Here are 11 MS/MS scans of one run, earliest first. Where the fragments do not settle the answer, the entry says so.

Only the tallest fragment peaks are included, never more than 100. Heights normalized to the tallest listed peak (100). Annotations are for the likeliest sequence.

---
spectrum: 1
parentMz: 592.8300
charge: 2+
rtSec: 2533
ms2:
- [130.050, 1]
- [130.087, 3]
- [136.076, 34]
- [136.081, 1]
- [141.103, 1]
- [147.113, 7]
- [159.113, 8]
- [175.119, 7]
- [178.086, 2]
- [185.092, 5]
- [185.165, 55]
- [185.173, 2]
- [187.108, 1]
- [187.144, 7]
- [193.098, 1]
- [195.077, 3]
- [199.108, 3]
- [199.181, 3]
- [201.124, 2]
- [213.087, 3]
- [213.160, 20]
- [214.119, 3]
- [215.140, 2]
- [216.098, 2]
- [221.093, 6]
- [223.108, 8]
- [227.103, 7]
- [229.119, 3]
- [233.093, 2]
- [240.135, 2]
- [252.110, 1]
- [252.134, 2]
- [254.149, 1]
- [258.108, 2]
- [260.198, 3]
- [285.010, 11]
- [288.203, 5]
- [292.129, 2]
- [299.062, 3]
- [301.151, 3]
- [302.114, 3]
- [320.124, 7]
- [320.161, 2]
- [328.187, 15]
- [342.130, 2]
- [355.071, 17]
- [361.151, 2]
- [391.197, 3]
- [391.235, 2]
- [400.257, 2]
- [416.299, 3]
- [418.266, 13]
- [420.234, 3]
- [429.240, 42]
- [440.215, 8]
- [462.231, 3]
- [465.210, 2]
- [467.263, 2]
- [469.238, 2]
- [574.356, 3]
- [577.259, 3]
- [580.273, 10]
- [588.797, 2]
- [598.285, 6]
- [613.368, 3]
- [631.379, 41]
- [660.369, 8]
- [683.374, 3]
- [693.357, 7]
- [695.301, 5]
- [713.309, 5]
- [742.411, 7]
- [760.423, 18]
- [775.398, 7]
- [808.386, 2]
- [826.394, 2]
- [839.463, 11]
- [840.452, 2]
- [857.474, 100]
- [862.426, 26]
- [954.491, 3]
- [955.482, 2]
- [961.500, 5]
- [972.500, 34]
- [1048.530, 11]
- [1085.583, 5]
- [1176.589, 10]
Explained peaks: 857.474 [y8]; 185.165 [a2]; 429.240 [y8(2+)]; 631.379 [y6]; 972.500 [y9]; 213.160 [b2]; 760.423 [y7]; 328.187 [b3]; 418.266 [y4]; 839.463 [y8-18]; 440.215 [internal PEGK[Formyl]]; 187.144 [internal TI-28]; 227.103 [internal PE]; 742.411 [y7-18]; 147.113 [y1]; 598.285 [internal PEGK[Formyl]GT]; 185.092 [internal DP-28]; 1085.583 [y10]; 574.356 [y5]; 130.087 [y1-17]; 199.108 [internal PE-28]; 214.119 [internal GK[Formyl]]; 213.087 [internal DP]; 229.119 [internal LD]; 260.198 [y2]; 420.234 [y8-18(2+)]; 954.491 [y9-18]; 613.368 [y6-18]; 955.482 [y9-17]; 201.124 [internal LD-28]; 840.452 [y8-17]; 342.130 [internal DPE]; 400.257 [y4-18]; 215.140 [internal TI]
Potential peptides:
- VLDPEGK[Formyl]GTIK (high)
Mods: formylation on K7

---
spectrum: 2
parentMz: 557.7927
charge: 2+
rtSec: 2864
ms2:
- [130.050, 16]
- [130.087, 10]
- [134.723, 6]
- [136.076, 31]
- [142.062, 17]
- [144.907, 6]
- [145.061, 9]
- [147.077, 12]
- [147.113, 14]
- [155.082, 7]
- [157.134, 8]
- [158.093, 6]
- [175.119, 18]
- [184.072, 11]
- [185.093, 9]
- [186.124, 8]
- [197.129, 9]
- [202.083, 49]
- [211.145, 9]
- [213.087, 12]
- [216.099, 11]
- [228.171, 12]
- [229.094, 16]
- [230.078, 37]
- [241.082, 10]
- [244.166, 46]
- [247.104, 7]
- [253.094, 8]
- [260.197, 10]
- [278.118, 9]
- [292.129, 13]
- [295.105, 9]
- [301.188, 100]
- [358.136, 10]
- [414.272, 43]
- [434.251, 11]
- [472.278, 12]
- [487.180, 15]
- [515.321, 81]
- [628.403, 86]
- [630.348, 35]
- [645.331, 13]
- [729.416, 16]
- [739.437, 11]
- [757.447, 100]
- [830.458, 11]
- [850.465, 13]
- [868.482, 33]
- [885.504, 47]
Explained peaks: 301.188 [y3]; 757.447 [y7]; 628.403 [y6]; 515.321 [y5]; 202.083 [a2]; 885.504 [y8]; 244.166 [y2]; 414.272 [y4]; 230.078 [b2]; 868.482 [y8-17]; 487.180 [b4]; 147.113 [y1]; 739.437 [y7-18]; 434.251 [y8-18(2+)]; 130.087 [y1-17]; 358.136 [b3]; 145.061 [a1]; 155.082 [internal GP]
Potential peptides:
- [Carbamidomethyl]-DGQELTLGPK (moderate)

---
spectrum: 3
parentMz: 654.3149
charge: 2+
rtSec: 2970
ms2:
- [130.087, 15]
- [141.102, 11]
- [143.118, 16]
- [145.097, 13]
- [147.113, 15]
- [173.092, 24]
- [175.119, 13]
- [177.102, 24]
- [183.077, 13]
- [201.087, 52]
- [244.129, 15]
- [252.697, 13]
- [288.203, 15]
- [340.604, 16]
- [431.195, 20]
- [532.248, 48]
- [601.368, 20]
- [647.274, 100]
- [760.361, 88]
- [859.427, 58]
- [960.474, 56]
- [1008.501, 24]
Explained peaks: 647.274 [y5]; 760.361 [y6]; 859.427 [y7]; 960.474 [y8]; 201.087 [b2]; 532.248 [y4]; 173.092 [a2]; 431.195 [b4-18]; 183.077 [b2-18]
Potential peptides:
- EAFTVIDQNRD (very high)
Mods: none | Peptide ends: one end was not made by the enzyme

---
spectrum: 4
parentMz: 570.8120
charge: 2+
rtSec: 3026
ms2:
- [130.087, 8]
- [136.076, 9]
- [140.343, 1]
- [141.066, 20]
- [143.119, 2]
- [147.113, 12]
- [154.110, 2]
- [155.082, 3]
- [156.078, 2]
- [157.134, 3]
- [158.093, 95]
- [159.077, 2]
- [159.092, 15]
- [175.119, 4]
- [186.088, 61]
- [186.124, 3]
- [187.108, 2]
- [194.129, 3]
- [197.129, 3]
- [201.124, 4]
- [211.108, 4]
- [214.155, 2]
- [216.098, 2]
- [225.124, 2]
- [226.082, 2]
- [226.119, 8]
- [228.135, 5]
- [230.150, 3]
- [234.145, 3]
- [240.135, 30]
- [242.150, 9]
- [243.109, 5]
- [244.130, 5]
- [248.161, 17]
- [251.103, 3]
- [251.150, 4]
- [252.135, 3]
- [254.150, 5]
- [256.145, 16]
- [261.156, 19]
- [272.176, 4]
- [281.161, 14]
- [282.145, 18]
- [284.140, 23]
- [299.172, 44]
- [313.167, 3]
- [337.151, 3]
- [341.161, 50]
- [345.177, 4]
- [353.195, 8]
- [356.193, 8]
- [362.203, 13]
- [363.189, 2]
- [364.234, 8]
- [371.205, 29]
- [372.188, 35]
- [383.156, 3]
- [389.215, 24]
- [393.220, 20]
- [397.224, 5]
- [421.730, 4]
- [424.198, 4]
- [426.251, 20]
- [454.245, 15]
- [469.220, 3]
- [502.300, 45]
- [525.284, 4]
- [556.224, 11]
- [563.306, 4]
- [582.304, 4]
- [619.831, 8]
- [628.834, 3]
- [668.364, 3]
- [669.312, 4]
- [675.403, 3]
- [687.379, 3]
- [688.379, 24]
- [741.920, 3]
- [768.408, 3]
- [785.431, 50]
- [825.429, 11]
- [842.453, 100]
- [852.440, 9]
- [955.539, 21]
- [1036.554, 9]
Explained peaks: 842.453 [y7]; 158.093 [a2]; 186.088 [b2]; 341.161 [internal GPW]; 785.431 [y6]; 502.300 [y4]; 299.172 [b3]; 372.188 [y3-17]; 371.205 [y3-18]; 389.215 [y3]; 688.379 [y5]; 284.140 [internal PW]; 955.539 [y8]; 393.220 [y6(2+)]; 261.156 [y2]; 282.145 [b3-17]; 256.145 [internal PW-28]; 159.092 [imm W]; 454.245 [internal IGPW]; 281.161 [b3-18]; 147.113 [y1]; 825.429 [y7-17]; 242.150 [internal IQ]; 130.087 [y1-17]; 356.193 [b4]; 244.130 [y2-17]; 243.109 [internal QN]; 397.224 [internal PWI]; 421.730 [y7(2+)]; 525.284 [internal PWIQ]; 155.082 [internal GP]; 768.408 [y6-17]; 214.155 [internal IQ-28]
Potential peptides:
- NAIGPWIQNK (very high)
Mods: none | Peptide ends: one end was not made by the enzyme

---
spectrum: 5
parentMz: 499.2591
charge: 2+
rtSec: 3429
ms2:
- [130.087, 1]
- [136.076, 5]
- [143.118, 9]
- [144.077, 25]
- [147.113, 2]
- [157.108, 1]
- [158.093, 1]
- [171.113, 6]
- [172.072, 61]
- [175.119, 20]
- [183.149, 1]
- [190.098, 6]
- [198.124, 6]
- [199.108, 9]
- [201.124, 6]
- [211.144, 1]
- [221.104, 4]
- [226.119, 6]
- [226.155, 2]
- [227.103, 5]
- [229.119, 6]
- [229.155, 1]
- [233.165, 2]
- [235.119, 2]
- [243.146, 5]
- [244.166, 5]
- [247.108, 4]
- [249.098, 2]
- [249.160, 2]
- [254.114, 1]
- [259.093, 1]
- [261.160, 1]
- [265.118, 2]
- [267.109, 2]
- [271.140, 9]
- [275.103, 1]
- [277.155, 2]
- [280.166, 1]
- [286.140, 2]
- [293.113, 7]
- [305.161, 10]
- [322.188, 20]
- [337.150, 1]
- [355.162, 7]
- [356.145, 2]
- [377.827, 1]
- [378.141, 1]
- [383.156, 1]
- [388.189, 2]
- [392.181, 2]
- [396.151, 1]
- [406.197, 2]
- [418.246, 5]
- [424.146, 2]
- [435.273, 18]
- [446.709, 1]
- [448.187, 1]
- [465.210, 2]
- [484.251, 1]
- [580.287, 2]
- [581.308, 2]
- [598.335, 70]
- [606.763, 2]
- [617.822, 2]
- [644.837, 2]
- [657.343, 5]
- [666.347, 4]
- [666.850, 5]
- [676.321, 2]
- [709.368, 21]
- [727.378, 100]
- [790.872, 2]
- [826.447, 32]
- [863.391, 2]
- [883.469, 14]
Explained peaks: 727.378 [y5]; 598.335 [y4]; 172.072 [b2]; 826.447 [y6]; 144.077 [a2]; 709.368 [y5-18]; 175.119 [y1]; 322.188 [y2]; 435.273 [y3]; 883.469 [y7]; 305.161 [y2-17]; 271.140 [b3]; 293.113 [internal EY]; 229.119 [internal VE]; 201.124 [internal VE-28]; 136.076 [imm Y]; 418.246 [y3-17]; 243.146 [a3]; 392.181 [internal VEY]; 233.165 [internal LF-28]; 286.140 [internal GVE]; 581.308 [y4-17]; 249.160 [internal YL-28]; 406.197 [internal EYL]; 277.155 [internal YL]; 265.118 [internal EY-28]; 388.189 [internal EYL-18]; 261.160 [internal LF]; 275.103 [internal EY-18]; 158.093 [y1-17]; 157.108 [y1-18]
Potential peptides:
- [Carbamidomethyl]-GGVEYLFR (high)
Mods: carbamidomethylation on the N-terminus

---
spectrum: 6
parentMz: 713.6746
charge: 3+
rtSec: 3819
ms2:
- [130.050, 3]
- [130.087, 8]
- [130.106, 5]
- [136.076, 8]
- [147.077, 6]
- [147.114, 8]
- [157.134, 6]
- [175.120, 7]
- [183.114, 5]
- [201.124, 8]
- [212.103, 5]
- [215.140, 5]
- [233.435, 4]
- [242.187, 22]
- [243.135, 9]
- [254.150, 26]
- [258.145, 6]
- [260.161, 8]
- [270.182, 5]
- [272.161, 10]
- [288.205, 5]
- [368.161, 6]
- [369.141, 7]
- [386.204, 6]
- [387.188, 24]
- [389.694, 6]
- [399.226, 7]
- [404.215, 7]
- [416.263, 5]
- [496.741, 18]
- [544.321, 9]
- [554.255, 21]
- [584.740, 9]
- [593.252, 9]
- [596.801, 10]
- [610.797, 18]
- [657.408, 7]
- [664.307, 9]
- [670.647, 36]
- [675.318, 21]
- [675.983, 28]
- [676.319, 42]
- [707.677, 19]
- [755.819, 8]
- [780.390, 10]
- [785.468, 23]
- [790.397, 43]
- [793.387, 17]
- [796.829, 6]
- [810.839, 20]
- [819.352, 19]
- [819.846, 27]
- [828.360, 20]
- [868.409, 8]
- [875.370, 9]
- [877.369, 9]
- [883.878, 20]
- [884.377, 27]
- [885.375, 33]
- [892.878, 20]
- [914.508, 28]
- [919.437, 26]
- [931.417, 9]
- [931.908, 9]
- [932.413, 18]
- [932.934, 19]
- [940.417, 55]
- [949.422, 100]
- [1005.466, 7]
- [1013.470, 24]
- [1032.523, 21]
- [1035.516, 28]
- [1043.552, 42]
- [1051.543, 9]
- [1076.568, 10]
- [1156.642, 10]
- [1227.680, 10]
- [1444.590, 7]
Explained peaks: 949.422 [y16(2+)]; 940.417 [y16-18(2+)]; 790.397 [y7]; 676.319 [y17(3+)+i]; 675.983 [y17(3+)]; 819.846 [y14-17(2+)]; 884.377 [y15-18(2+)+i]; 919.437 [y8]; 1013.470 [y17(2+)]; 387.188 [y3-17]; 242.187 [b2]; 554.255 [b9(2+)]; 675.318 [b11(2+)]; 1032.523 [y9]; 883.878 [y15-18(2+)]; 828.360 [y14(2+)]; 892.878 [y15(2+)]; 707.677 [parent-18(3+)]; 819.352 [y14-18(2+)]; 610.797 [b10(2+)]; 593.252 [y10(2+)]; 243.135 [internal LE]; 584.740 [y10-17(2+)]; 201.124 [internal SL]; 147.114 [y1]; 868.409 [b15(2+)]; 755.819 [y13-17(2+)]; 130.087 [y1-17]; 404.215 [y3]; 386.204 [y3-18]; 258.145 [y2-18]; 215.140 [internal LE-28]; 183.114 [internal SL-18]
Potential peptides:
- IKLEQQVDDLEGSLEQEK + a calcium ion in place of two protons (+37.947 Da) (site open) (high)

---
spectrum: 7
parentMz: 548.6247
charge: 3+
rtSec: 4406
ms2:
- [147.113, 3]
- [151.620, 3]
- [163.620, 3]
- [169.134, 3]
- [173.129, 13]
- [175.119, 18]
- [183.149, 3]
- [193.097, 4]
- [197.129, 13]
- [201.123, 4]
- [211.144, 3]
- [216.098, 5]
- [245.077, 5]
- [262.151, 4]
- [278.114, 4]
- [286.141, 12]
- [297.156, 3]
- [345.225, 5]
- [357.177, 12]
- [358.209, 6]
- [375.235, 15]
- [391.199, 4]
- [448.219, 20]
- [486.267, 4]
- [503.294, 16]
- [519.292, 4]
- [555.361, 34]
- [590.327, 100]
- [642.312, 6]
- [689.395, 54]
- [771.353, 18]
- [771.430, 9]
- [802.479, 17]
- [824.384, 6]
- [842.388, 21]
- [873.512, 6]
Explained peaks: 590.327 [y5]; 689.395 [y6]; 842.388 [b7]; 175.119 [y1]; 771.353 [b6]; 802.479 [y7]; 503.294 [y4]; 375.235 [y3]; 173.129 [internal LS-28]; 357.177 [b3]; 286.141 [internal EK[Formyl]]; 642.312 [b5]; 358.209 [y3-17]; 824.384 [b7-18]; 873.512 [y8]; 216.098 [internal SQ]; 245.077 [internal DE]; 486.267 [y4-17]; 262.151 [y2]; 201.123 [internal LS]
Potential peptides:
- QLDEK[Formyl]EALVSQLSR (moderate)
- [Formyl]-QLDEKEALVSQLSR (very low)
Same sequence; the site is what is uncertain.

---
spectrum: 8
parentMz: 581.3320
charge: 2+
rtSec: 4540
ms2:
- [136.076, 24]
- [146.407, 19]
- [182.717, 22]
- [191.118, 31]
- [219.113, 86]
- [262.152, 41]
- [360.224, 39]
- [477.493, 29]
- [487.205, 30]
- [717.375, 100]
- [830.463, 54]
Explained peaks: 717.375 [y6]; 219.113 [b2]; 830.463 [y7]; 360.224 [y3]; 191.118 [a2]
Potential peptides:
- FALLDLEK[Formyl]GK (very low)
- FALLDLEKGK[Formyl] (very low)
Same sequence; the site is what is uncertain.

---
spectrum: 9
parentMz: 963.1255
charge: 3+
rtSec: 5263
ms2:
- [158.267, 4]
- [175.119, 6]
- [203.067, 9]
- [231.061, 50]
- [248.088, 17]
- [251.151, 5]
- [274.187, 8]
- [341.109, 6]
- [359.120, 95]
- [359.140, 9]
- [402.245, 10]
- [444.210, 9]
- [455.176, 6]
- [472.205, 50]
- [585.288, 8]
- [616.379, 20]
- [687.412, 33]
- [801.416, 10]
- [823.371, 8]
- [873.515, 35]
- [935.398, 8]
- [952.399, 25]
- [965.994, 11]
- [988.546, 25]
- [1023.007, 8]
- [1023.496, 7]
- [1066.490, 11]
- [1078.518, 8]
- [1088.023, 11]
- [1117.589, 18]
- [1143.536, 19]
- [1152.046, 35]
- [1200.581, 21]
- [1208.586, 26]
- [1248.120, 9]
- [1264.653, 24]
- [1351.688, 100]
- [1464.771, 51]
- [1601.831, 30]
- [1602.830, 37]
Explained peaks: 1351.688 [y12]; 359.120 [b3]; 1464.771 [y13]; 231.061 [b2]; 472.205 [b4]; 1602.830 [y14+i]; 873.515 [y8]; 1152.046 [y20(2+)]; 687.412 [y6]; 1601.831 [y14]; 1208.586 [y21(2+)]; 988.546 [y9]; 1264.653 [y11]; 616.379 [y5]; 1143.536 [y20-17(2+)]; 1117.589 [y10]; 402.245 [y3]; 801.416 [y14(2+)]; 444.210 [a4]; 203.067 [a2]; 1023.007 [y18(2+)]; 1078.518 [y19-18(2+)]; 274.187 [y2]; 585.288 [b5]; 455.176 [b4-17]; 175.119 [y1]; 341.109 [b3-18]; 251.151 [internal HI]
Potential peptides:
- DDQILEENDN[Deamidated]VHISFEDSVATLQVR (low)
- DDQILEEN[Deamidated]DNVHISFEDSVATLQVR (very low)
Same sequence; the site is what is uncertain.

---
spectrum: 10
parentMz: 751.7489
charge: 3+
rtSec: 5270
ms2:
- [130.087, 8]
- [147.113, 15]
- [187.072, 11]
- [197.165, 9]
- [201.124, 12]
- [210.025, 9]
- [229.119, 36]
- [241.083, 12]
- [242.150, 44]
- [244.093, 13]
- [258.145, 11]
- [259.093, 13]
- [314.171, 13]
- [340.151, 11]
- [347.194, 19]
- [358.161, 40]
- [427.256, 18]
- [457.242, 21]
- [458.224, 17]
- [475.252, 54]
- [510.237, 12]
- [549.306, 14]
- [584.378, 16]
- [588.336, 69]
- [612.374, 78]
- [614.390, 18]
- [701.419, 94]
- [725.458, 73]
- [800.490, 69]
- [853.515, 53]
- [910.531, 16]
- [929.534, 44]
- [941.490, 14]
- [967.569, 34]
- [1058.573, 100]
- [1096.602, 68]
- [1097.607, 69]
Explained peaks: 1058.573 [y9]; 701.419 [y6]; 612.374 [b5]; 725.458 [b6]; 588.336 [y5]; 800.490 [y7]; 1097.607 [b10+i]; 1096.602 [b10]; 475.252 [y4]; 853.515 [b7]; 929.534 [y8]; 242.150 [internal LQ]; 358.161 [internal EVE]; 229.119 [internal EV]; 967.569 [b9]; 457.242 [y4-18]; 347.194 [y3]; 427.256 [b7(2+)]; 458.224 [y4-17]; 910.531 [b8]; 584.378 [a5]; 147.113 [y1]; 244.093 [internal GGE]; 314.171 [internal LEA]; 259.093 [internal EE]; 241.083 [internal EE-18]; 201.124 [internal EV-28]; 187.072 [internal GE]; 340.151 [internal EVE-18]; 258.145 [y2-18]; 130.087 [y1-17]
Potential peptides:
- [Carbamidomethyl]-KLEALLQGGEVEEVILQAEK (moderate)

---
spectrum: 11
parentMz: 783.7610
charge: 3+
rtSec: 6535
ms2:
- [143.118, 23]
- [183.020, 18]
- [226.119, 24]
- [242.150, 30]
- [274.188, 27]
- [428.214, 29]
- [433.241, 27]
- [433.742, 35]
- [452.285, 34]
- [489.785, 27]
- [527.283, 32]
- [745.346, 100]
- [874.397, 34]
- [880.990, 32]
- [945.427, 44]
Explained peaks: 745.346 [y7]; 945.427 [y9]; 452.285 [internal PQLL]; 874.397 [y8]; 527.283 [b5]; 242.150 [b2]; 428.214 [b4]; 274.188 [y2]; 226.119 [internal PQ]; 143.118 [a1]
Potential peptides:
- [Carbamidomethyl]-IAEGVPQLLIVLTAEPSGDDVR (very low)

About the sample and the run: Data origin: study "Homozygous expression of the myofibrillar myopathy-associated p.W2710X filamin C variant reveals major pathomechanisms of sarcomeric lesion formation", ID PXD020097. The sample under study is from Mus musculus. The study examines homozygous knock-in mice carrying the myofibrillar myopathy-associated filamin C p.W2711X truncation to uncover mechanisms of sarcomeric lesion formation. Type I and type II fibers were laser-microdissected from soleus muscle of homozygous and wild-type mice and compared by label-free spectral-counting proteomics. Sample conditions: material: soleus muscle fiber sarcoplasm, laser-microdissected; extract: tryptic digest. The peptides come from proteins digested with trypsin. Acquired on Q Exactive.